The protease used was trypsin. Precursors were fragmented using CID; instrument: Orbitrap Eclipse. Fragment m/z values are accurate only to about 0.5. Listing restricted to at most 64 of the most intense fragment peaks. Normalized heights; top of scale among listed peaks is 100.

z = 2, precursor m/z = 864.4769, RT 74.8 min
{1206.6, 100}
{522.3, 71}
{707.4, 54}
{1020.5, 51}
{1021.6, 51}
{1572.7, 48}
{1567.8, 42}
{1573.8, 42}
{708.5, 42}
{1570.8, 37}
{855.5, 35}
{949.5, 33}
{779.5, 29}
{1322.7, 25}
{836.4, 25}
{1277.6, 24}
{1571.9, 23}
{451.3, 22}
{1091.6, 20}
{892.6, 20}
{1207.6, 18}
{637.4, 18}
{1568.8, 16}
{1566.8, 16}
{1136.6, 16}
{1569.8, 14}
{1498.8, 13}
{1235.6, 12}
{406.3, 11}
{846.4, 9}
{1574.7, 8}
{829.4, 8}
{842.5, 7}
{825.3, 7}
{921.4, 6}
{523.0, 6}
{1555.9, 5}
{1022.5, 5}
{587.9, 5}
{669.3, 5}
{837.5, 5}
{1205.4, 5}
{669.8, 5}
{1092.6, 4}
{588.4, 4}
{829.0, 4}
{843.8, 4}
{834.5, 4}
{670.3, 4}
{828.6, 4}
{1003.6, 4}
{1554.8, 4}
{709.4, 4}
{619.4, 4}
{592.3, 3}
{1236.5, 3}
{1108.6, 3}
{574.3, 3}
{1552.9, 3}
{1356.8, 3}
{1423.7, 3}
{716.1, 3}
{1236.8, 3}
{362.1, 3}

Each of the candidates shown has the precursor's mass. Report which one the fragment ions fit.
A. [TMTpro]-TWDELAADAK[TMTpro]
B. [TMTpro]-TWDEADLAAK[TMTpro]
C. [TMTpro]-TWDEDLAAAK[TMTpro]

A, i.e. [TMTpro]-TWDELAADAK[TMTpro]. b and y ions matched: 18 for A, 13 for B and 12 for C.

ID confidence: confident, 99%
Peak annotations: b8 1206.6, y2 522.3, b3 707.4, b6 1020.5, y7 1021.6, y4 708.5, p-H2O++ 855.5, b5 949.5, y5 779.5, y9 1322.7, b4 836.4, b9 1277.6, y1 451.3, b7 1091.6, y6 892.6, b8 isotope 1207.6, y3 637.4, y8 1136.6, b1 406.3, y7 isotope 1022.5, b4 isotope 837.5, b7 isotope 1092.6, y7-H2O 1003.6, y4 isotope 709.4, y3-H2O 619.4, b2 592.3, b2-H2O 574.3